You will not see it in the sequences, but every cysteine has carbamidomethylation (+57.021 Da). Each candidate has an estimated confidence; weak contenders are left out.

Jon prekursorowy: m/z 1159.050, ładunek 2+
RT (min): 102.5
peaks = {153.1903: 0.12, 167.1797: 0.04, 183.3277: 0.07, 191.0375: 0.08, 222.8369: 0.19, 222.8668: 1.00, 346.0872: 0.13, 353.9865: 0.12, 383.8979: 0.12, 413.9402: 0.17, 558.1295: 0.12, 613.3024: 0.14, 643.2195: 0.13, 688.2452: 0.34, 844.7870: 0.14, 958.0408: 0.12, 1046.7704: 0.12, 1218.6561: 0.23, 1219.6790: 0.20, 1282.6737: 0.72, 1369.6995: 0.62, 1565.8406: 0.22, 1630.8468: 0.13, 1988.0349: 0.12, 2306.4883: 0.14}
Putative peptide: N(+0.98)DN(+0.98)DNIFLSPLSISTAFAM(+15.99)TK
ID confidence: 80%
Other contenders: NDN(+0.98)DN(+0.98)IFLSPLSISTAFAM(+15.99)TK (5%)
Source protein: Antithrombin-III (SERPINC1, P01008)
Observed mass: 2316.085 Da
Explained peaks (best match): 346.0872 (b3); 558.1295 (b5-NH3); 613.3024 (y5); 688.2452 (b6); 1282.6737 (y12); 1369.6995 (y13)

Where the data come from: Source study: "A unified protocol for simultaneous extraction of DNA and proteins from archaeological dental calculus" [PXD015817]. The sample was prepared from Homo sapiens. Sample conditions: material: archaeological dental calculus. Digestion: trypsin. Instrument | Q Exactive.